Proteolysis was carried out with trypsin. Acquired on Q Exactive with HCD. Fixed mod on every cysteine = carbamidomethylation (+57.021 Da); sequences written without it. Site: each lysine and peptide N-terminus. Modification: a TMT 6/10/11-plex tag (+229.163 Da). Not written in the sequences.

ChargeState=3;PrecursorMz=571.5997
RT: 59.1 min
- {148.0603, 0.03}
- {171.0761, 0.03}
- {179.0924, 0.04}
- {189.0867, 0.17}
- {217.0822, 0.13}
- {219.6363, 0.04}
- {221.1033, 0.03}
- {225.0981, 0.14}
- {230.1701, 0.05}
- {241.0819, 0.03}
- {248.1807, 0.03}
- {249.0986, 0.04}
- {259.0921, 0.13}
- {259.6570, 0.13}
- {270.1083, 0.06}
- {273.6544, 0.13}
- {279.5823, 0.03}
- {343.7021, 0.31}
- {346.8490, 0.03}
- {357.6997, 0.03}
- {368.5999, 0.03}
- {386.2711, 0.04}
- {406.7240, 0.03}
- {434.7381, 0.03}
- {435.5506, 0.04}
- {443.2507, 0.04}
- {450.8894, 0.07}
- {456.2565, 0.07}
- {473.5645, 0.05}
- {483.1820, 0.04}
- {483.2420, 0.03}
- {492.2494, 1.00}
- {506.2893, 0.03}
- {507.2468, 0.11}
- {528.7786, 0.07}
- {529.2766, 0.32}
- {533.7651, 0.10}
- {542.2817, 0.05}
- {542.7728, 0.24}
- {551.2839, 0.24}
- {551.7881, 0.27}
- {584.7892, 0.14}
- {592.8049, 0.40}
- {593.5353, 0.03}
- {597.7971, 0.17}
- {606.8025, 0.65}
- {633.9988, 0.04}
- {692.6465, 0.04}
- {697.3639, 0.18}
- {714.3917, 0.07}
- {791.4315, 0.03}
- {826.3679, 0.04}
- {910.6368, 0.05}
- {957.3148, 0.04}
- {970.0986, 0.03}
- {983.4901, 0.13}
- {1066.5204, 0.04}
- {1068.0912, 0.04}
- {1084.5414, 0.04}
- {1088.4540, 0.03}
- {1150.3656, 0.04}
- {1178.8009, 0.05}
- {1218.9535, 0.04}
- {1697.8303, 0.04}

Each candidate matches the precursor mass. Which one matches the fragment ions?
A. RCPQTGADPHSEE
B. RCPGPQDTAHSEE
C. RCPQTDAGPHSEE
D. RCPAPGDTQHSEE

(D)

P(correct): 0.99
Assigned peaks:
y1 148.0603
DT-CO internal 189.0867
DT internal 217.0822
HS internal 225.0981
intact tag 230.1701
y2-H2O 259.0921
PGD internal 270.1083
b2(2+) 273.6544
b4(2+) 357.6997
b1 386.2711
b6(2+) 434.7381
y4-H2O 483.1820
b7-H2O(2+) 483.2420
b7(2+) 492.2494
b2-NH3 529.2766
b8-H2O(2+) 533.7651
b8(2+) 542.7728
b9-H2O(2+) 597.7971
b9(2+) 606.8025
b4-NH3 697.3639
b4 714.3917
b7 983.4901
b8-H2O 1066.5204
b8 1084.5414